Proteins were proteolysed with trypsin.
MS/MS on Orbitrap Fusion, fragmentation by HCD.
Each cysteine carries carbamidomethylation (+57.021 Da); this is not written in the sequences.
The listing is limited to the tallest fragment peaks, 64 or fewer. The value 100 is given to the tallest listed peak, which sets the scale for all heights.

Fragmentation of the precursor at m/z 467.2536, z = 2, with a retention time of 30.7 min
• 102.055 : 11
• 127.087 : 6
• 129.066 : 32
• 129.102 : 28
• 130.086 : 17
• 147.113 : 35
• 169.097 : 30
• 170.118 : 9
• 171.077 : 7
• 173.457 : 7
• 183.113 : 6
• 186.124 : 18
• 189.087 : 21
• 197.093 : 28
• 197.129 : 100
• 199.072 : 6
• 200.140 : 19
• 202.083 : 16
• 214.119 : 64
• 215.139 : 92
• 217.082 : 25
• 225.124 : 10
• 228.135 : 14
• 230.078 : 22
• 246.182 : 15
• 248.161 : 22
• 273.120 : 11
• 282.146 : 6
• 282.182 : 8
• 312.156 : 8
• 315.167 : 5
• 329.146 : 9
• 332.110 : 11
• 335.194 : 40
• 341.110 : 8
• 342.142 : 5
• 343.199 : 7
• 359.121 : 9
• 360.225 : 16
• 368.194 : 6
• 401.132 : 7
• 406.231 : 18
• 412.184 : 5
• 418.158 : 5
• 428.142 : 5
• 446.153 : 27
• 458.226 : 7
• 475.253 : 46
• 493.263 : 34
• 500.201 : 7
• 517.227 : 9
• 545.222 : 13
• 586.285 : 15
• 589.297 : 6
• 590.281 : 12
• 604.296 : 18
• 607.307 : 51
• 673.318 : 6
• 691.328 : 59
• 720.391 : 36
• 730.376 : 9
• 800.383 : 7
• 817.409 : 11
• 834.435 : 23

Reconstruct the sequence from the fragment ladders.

The precursor, m/z 467.2536 with charge state 2+, has neutral mass 932.493 Da.

y-ion series, C-terminus onward, starting at 19.018 (water plus a proton):
y1 147.113: +128.095 = K
y2 248.161: +101.048 = T
y3 335.194: +87.033 = S
y4 406.231: +71.037 = A
y5 493.263: +87.032 = S
y6 607.307: +114.044 = N
y7 720.391: +113.084 = L/I
y8 834.435: +114.044 = N
Subtract the last y ion from the whole peptide (MH+): 99.06 = V

The peptide in the match is VNINSASTK, at 932.493 Da by calculation. Telling L from I takes more than these masses.

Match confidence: almost certain, 99%
Peak assignments: {"147.113": "y1", "248.161": "y2", "335.194": "y3", "406.231": "y4", "493.263": "y5", "607.307": "y6", "720.391": "y7", "834.435": "y8", "214.119": "b2", "129.102": "y1-18", "130.086": "y1-17", "475.253": "y5-18", "589.297": "y6-18", "590.281": "y6-17", "817.409": "y8-17", "197.093": "b2-17", "186.124": "a2", "273.120": "int NSA", "315.167": "int INS"}